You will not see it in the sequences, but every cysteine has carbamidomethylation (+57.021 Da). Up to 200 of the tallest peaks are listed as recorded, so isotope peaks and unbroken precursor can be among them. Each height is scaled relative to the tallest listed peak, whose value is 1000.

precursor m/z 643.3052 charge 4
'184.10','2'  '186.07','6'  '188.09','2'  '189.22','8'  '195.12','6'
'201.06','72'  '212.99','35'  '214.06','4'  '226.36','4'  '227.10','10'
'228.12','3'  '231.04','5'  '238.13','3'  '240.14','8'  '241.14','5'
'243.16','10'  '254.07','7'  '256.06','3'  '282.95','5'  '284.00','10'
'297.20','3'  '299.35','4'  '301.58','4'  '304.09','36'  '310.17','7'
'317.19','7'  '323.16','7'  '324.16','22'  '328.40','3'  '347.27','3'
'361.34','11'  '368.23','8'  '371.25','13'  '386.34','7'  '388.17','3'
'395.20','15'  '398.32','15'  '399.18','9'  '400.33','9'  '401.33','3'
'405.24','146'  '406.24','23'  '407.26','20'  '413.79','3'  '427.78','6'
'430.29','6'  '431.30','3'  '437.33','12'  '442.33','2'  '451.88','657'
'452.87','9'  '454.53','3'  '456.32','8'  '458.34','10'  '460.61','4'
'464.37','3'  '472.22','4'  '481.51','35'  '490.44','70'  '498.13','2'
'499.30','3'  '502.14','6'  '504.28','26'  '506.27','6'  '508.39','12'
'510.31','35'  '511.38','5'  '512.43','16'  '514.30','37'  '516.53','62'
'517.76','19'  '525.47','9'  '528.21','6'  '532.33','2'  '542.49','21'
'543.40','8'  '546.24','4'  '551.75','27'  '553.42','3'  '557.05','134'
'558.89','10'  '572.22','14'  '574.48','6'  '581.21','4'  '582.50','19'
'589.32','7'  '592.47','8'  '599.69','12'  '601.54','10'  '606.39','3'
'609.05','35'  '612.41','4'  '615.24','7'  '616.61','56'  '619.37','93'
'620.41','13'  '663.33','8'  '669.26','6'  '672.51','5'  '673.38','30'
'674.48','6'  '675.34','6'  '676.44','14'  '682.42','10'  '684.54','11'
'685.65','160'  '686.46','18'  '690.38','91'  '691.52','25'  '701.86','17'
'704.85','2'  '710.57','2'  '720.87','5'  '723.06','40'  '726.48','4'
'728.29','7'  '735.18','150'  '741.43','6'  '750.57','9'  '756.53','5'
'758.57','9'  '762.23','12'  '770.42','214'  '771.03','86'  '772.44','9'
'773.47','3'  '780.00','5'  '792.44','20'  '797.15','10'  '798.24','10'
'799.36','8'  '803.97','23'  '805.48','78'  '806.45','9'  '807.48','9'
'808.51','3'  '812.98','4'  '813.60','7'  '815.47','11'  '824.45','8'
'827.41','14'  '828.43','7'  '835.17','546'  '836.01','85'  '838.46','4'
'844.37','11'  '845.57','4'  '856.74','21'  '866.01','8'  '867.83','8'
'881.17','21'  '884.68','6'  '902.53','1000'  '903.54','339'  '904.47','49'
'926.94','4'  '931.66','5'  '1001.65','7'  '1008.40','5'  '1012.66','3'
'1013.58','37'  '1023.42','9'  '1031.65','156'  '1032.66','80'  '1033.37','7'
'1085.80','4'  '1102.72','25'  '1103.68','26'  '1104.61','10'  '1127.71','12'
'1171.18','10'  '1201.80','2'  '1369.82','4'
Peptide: ARAPEHGHGVEGGNVAEPDADVTER - 99%
PTMs: none
Chemical formula: C105H164N36O40
Mass error: +0.4 ppm
Cleavages seen: 10 of 24
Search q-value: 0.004
Measured neutral mass: 2569.192 Da
Fragment matches:
304.09,y2
405.24,y3
406.24,y3 iso1
451.88,y8++
504.28,y4
516.53,y9++
557.05,b17+++
619.37,y5
620.41,y5 iso1
673.38,y6-NH3
674.48,y6-NH3 iso1
685.65,b14++
690.38,y6
691.52,y6 iso1
735.18,b15++
770.42,b16++
805.48,y7
806.45,y7 iso1
835.17,b17++
902.53,y8
903.54,y8 iso1
1013.58,y9-H2O
1031.65,y9
1032.66,y9 iso1
1102.72,y10

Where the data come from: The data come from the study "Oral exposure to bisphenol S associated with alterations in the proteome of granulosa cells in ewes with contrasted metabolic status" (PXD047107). The sample was sourced from Ovis aries. The sample: strain: Ile-de-France; material: granulosa cells from preovulatory follicles; fraction: gel band 2. Proteins were subjected to digestion with trypsin. The peptides were measured on LTQ Orbitrap Velos. Fragment masses are of low resolution, good to about 0.5 m/z.